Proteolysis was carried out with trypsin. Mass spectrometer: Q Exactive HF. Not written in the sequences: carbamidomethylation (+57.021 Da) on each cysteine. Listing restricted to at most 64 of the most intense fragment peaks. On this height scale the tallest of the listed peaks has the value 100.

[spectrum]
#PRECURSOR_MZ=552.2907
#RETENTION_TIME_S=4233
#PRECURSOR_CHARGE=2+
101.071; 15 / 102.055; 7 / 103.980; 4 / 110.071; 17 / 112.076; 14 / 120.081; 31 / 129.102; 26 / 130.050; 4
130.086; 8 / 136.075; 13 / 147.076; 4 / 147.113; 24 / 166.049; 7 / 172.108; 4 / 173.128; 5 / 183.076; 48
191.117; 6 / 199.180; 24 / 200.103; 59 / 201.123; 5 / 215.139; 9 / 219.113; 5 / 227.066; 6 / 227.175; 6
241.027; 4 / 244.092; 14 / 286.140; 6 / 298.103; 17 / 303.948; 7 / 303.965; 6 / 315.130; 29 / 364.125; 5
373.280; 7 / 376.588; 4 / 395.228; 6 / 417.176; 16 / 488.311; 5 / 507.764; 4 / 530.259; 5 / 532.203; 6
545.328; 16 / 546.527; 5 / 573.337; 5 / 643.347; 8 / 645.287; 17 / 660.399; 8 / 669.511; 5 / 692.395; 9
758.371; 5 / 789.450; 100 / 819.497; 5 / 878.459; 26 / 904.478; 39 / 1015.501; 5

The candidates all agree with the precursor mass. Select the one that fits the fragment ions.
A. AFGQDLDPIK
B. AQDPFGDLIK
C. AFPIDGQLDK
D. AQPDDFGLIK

Which one? B, AQDPFGDLIK. Counting the matched b and y ions gives 2 for A, 10 for B, 2 for C and 5 for D.

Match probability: 99%
Assigned peaks: 101.071 is imm. Q | 120.081 is imm. F | 129.102 is y1-H2O | 130.086 is y1-NH3 | 147.113 is y1 | 172.108 is a2 | 183.076 is b2-NH3 | 199.180 is int LI-CO | 200.103 is b2 | 227.175 is int LI | 244.092 is int QD | 286.140 is int GDL | 298.103 is b3-NH3 | 315.130 is b3 | 373.280 is y3 | 395.228 is y7 2+ | 417.176 is int DPFG | 488.311 is y4 | 507.764 is y9-H2O 2+ | 530.259 is int PFGDL | 545.328 is y5 | 643.347 is int PFGDLI | 692.395 is y6 | 789.450 is y7 | 904.478 is y8 | 1015.501 is y9-NH3